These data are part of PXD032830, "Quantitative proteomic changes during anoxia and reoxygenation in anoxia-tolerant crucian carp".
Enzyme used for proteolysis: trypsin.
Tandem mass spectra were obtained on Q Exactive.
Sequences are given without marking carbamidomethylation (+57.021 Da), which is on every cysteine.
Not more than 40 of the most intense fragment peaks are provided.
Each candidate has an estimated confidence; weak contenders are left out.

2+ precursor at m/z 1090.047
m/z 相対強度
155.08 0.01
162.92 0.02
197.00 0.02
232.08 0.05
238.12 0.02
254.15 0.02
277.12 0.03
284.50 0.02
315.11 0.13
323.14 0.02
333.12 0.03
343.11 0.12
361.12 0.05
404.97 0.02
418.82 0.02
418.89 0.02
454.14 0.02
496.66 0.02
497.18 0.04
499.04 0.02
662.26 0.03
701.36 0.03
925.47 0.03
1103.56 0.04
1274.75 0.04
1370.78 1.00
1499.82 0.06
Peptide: EACATFEPGSIQYRPVGIAL
Match confidence: 60%
Other contenders: none of these, probability 40%
Assignments: 155.08 -> int. PG, 232.08 -> int. AC, 254.15 -> int. PVG, 277.12 -> int. FE, 333.12 -> a3, 343.11 -> b3-H2O, 361.12 -> b3, 662.26 -> b6-H2O, 1370.78 -> y13, 1499.82 -> y14